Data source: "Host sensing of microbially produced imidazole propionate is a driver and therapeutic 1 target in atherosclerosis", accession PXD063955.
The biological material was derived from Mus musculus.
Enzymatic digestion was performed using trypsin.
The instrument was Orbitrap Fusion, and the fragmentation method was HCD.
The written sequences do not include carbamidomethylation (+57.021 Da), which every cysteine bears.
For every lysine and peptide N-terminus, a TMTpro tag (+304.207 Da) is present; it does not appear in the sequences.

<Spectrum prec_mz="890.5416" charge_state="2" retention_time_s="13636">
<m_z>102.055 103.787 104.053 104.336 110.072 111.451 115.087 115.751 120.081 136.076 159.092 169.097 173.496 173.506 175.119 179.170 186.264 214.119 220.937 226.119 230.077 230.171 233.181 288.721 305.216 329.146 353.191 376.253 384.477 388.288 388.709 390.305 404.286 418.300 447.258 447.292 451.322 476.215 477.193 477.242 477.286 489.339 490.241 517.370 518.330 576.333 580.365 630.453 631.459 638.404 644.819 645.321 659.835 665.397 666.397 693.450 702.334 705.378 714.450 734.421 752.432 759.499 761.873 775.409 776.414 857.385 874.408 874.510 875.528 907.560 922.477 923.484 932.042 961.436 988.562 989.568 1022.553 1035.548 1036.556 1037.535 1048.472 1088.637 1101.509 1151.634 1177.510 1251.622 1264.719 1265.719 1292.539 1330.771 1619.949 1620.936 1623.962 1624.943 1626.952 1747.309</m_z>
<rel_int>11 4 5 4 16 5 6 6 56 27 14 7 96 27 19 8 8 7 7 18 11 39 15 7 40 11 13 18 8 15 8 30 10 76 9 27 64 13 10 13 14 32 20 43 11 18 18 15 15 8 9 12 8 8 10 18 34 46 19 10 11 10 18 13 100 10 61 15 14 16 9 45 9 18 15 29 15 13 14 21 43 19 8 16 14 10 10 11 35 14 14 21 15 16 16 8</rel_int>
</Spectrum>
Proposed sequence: LVLEDNVLEK
Probability: 0.99
PTMs: only the fixed ones
Monoisotopic mass: 1779.0639 Da
Explained intensity: 18%
Bond coverage: 8 of 9
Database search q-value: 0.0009
Protein: E3 ubiquitin-protein ligase listerin (Ltn1, Q6A009)
Protein positions: 1015-1024
Protein's organism: Mus musculus
Observed mass: 1779.069 Da
Order not fixed by the main ion series: D5-N6
Ion assignments: 102.055 = imm E; 305.216 = intact tag; 390.305 = a1; 418.300 = b1; 451.322 = y1; 517.370 = b2; 580.365 = y2; 630.453 = b3; 693.450 = y3; 759.499 = b4; 988.562 = b6